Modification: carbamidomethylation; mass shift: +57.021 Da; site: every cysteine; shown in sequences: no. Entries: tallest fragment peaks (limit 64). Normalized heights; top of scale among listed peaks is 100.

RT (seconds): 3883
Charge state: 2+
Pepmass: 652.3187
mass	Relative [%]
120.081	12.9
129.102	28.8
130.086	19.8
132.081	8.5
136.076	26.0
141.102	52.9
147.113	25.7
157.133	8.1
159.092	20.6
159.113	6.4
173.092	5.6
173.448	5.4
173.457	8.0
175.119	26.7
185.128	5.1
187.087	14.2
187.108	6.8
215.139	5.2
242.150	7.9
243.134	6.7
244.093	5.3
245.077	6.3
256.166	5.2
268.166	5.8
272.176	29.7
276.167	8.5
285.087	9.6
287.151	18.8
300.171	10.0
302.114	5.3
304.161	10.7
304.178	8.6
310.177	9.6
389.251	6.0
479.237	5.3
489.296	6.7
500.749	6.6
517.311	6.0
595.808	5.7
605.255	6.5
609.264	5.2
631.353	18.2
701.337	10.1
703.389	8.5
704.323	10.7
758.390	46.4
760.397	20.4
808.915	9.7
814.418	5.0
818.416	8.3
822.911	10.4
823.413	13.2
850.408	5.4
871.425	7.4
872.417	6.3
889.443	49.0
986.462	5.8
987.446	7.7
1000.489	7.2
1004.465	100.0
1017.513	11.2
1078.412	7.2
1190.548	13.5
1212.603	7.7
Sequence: LWDEENQITR 99%
Chemical formula: C56H86N16O20
Explained intensity: 39%
Bond coverage: 9 of 9
Source protein: Aspartyl/glutamyl-tRNA(Asn/Gln) amidotransferase subunit B (gatB, Q8R680)
Protein's organism: Fusobacterium nucleatum
Peak labels: immonium W = 159.092, y1 = 175.119, a2 = 272.176, y2 = 276.167, b2 = 300.171, y3 = 389.251, y4 = 517.311, y5 = 631.353, y6 = 760.397, y7-H2O = 871.425, y7-NH3 = 872.417, y7 = 889.443, y8-H2O = 986.462, y8-NH3 = 987.446, y8 = 1004.465, y9 = 1190.548

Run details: In terms of species, the sample is from Fusobacterium nucleatum subsp. nucleatum ATCC 23726. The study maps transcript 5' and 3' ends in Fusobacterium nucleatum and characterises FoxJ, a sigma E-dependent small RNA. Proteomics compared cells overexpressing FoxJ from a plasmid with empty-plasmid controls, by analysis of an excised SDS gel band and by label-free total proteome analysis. Sample conditions: strain: ATCC 23726; material: cells; genome: NZ_CP028109.1. The digestion used trypsin. Fragment spectra were generated by HCD and measured on Orbitrap Fusion.